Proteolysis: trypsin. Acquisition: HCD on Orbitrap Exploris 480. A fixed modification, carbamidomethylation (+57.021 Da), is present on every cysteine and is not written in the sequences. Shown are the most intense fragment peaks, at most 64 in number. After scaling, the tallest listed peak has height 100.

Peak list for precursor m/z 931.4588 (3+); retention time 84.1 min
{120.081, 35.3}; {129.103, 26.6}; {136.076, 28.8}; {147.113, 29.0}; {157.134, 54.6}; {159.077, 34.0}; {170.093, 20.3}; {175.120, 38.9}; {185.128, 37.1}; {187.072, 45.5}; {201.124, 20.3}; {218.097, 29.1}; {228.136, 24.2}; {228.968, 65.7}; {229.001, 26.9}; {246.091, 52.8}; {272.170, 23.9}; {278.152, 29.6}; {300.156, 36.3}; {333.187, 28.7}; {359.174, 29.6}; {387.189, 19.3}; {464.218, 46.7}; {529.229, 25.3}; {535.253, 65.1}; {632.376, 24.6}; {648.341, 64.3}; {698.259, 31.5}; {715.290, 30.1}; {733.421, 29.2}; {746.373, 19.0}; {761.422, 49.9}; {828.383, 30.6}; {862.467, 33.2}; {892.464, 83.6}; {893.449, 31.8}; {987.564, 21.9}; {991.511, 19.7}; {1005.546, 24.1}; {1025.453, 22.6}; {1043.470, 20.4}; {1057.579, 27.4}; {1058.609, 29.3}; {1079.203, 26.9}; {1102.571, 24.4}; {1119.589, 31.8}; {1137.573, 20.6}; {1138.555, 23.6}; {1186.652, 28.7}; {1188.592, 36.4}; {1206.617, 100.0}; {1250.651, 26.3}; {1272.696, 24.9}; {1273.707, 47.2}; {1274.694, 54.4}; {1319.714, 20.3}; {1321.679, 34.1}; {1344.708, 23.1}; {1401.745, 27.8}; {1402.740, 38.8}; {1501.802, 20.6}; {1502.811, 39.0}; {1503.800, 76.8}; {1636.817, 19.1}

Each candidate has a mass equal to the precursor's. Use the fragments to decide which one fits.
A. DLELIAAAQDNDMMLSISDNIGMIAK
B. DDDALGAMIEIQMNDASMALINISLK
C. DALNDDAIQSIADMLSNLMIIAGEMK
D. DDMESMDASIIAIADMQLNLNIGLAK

Option C. Totals of matched b and y ions: 2 for A, 1 for B, 18 for C and 1 for D.

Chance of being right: 99%
Peak labels: 147.11 (y1); 278.15 (y2); 464.22 (y4); 535.25 (y5); 648.34 (y6); 761.42 (y7); 892.46 (y8); 1005.55 (y9); 1119.59 (y10); 1206.62 (y11); 1319.71 (y12); 1636.82 (y15); 187.07 (b2); 300.16 (b3); 529.23 (b5); 715.29 (b7); 828.38 (b8); 1043.47 (b10); 129.10 (y1-H2O); 1102.57 (y10-NH3); 1188.59 (y11-H2O); 698.26 (b7-NH3); 1025.45 (b10-H2O); 1138.56 (b11-H2O); 159.08 (a2); 157.13 (int(AL-CO)); 185.13 (int(AL)); 201.12 (int(SI)); 228.14 (int(LN)); 387.19 (int(SIAD))
Probably mixed in: NMITGASQADAAILAVSAR, charge 2, m/z 930.49; its peaks: 175.12 (y1); 246.09 (b2); 333.19 (y3); 359.17 (b3); 1272.70 (y13); 1501.80 (y16)